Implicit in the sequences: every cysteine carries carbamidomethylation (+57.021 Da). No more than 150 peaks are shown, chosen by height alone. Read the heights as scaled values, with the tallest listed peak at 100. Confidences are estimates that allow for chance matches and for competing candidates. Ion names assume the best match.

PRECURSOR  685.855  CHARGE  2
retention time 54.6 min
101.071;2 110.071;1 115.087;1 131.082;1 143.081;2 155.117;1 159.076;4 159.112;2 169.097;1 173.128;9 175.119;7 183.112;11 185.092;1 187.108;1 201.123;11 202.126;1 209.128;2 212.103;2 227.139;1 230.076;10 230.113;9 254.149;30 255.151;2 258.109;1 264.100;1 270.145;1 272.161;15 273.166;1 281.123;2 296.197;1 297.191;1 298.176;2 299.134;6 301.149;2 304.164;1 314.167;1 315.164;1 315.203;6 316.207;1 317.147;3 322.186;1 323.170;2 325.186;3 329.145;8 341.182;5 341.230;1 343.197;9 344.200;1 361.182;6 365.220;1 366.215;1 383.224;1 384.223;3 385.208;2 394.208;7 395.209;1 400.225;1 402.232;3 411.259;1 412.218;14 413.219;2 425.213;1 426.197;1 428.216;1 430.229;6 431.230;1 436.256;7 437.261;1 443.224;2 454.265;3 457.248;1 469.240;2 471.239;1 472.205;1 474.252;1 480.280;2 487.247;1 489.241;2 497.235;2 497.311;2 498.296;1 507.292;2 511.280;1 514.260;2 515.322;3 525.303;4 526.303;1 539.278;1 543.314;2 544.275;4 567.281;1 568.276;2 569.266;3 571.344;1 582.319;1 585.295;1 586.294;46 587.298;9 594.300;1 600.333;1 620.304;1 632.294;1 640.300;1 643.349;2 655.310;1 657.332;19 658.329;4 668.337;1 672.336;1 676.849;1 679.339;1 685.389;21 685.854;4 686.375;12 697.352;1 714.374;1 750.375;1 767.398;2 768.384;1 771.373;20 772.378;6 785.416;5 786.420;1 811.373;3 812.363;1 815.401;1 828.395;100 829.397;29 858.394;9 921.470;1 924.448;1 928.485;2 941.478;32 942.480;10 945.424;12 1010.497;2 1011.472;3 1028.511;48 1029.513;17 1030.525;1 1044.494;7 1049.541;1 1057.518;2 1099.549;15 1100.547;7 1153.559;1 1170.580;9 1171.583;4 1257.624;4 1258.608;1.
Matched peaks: y1 175.119, y2 304.164, y3 361.182, y4 489.241, y5 586.294, y6 657.332, y7 771.373, y8 828.395, y9 941.478, y9^2 471.239, y10 1028.511, y11 1099.549, y12 1170.580, y13 1257.624, b2 201.123, b3 272.161, b4 343.197, b5 430.229, b6 543.314, b7 600.333, b8 714.374, b9 785.416, y5-NH3 569.266, y6-NH3 640.300, y8-NH3 811.373, y9-NH3 924.448, y10-H2O 1010.497, y12-NH3 1153.559, y13-H2O^2 620.304, b2-H2O 183.112, b3-H2O 254.149, b4-H2O 325.186, b5-H2O 412.218, b6-H2O 525.303, b7-H2O 582.319, b8-NH3 697.352, b9-H2O 767.398, b9-NH3 768.384, b12-H2O 1049.541, a2 173.128, a4 315.203, a5 402.232, prec-H2O^2 676.849, prec^2 685.854, internal AA-CO 115.087, internal SA-CO 131.082, internal AA 143.081, internal SA 159.076, internal AP 169.097, internal SAA-H2O 212.103, internal SAA 230.113, internal SAAS 317.147, imm. Q 101.071, b2 iso1 202.126, b3-H2O iso1 255.151, b3 iso1 273.166, a4 iso1 316.207, b4 iso1 344.200, b5-H2O iso1 413.219, b5 iso1 431.230, b6-H2O iso1 526.303, y5 iso1 587.298, y7 iso1 772.378, b9 iso1 786.420, y8 iso1 829.397, y9 iso1 942.480, y10 iso1 1029.513, y10 iso2 1030.525, y11 iso1 1100.547, y12 iso1 1171.583
Peptide candidates:
1. LSAASLGNAPQGER	0.99
Modified residues: none
Monoisotopic mass: 1369.6950 Da
Intensity explained: 74%
Cleavages seen: 13 of 13
Neutral mass: 1369.695 Da
Stretches of unproven order: none
Probably mixed in: DNVVSPEAEAEGR, charge 2, m/z 686.82; its peaks: b2 230.076, b3 329.145, b4 428.216, y8 858.394, y9 945.424, y10 1044.494

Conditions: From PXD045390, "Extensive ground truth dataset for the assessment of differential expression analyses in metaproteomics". The digest was prepared with trypsin. Instrument and fragmentation method: Orbitrap Exploris 480, HCD.